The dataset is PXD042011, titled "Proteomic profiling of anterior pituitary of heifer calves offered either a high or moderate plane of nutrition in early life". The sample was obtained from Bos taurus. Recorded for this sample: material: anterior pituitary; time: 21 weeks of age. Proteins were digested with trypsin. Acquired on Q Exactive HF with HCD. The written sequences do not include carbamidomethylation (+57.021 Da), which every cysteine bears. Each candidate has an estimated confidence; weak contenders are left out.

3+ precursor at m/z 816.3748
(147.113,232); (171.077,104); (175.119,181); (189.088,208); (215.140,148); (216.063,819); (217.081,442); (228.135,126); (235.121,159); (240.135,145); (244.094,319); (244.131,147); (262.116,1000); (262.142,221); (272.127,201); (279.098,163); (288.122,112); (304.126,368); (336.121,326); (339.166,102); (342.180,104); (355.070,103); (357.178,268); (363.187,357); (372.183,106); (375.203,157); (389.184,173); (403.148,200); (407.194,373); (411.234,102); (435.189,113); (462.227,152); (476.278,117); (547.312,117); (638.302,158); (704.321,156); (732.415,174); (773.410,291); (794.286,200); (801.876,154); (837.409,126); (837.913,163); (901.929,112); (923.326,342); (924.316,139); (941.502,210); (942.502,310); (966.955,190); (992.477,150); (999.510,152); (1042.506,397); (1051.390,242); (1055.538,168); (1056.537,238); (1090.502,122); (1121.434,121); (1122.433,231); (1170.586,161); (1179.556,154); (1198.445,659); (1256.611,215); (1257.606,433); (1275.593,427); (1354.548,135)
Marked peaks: {"175.119": "y(1)", "732.415": "y(7)", "837.409": "y(17)^2", "901.929": "y(18)^2", "217.081": "b(2)", "288.122": "b(3)", "403.148": "b(4)", "189.088": "a(2)", "837.913": "y(17)^2+i"}
Best hit: SEADLEEAGPAAEWSGDGSGSLRR [0.90]
Elemental formula: C100H155N31O41 | Precursor error: +1.2 ppm | Matched intensity: 12% | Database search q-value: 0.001 | Source protein: Kinesin light chain (KLC2, A0AAA9S260) | Residues: 519-542 | Organism: Bos taurus | Neutral mass: 2446.103 Da